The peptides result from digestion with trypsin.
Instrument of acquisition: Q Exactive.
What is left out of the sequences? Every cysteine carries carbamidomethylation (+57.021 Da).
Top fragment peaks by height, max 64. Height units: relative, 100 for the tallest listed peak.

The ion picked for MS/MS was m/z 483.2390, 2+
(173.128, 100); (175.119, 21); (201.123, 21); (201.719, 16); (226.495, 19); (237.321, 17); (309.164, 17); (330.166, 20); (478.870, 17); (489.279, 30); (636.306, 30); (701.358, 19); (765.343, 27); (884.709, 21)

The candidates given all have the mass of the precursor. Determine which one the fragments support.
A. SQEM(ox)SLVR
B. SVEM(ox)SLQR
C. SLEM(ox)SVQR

Option C, SLEM(ox)SVQR. Totals of matched b and y ions: 1 for A, 1 for B and 5 for C.

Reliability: 85%
Alternative assignments: ESLM(ox)SVQR - 15%
Peak annotations (best match): 173.128 a2; 489.279 y4; 636.306 y5; 201.123 b2; 175.119 y1; 330.166 b3; 701.358 y6-CH4SO